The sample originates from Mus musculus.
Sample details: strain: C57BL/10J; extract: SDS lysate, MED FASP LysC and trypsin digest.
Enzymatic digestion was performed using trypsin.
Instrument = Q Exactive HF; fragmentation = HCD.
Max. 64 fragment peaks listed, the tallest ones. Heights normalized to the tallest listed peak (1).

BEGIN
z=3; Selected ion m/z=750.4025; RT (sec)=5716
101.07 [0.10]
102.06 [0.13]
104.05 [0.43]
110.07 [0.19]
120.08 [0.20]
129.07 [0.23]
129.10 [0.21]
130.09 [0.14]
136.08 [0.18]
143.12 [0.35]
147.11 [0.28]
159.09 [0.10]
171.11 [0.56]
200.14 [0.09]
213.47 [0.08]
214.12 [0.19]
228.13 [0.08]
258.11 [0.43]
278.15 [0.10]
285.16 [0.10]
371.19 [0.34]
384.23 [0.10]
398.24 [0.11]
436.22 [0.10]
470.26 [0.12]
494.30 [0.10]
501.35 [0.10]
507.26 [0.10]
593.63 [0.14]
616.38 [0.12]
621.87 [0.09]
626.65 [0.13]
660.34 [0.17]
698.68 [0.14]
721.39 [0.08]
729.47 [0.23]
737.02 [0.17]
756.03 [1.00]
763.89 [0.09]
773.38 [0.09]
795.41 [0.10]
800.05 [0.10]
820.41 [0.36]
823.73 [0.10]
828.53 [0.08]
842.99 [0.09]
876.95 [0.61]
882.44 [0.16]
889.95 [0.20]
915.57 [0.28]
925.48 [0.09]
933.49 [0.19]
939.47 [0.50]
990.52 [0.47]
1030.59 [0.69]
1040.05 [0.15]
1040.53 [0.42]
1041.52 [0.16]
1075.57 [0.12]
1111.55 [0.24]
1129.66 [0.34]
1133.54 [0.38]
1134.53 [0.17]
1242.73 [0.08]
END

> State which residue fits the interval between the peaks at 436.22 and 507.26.
Observed 71.04, residue mass 71.04, matched to alanine (A).

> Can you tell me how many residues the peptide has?
Peptide length = 22 residues.

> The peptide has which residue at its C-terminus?
Lysine, i.e. K.

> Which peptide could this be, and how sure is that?
VAVNILNNGRFGMAATLAGTMK
How sure: high, 99%

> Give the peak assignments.
m/z 104.05: immonium M
m/z 120.08: immonium F
m/z 129.10: y1-H2O
m/z 130.09: y1-NH3
m/z 143.12: a2
m/z 147.11: y1
m/z 171.11: b2
m/z 278.15: y2
m/z 285.16: internal AVN
m/z 384.23: b4
m/z 398.24: internal AVNI
m/z 436.22: y4
m/z 507.26: y5
m/z 721.39: y7
m/z 820.41: y16(2+)
m/z 876.95: y17(2+)
m/z 933.49: y18(2+)
m/z 990.52: y19(2+)
m/z 1040.05: y20(2+)
m/z 1075.57: y21(2+)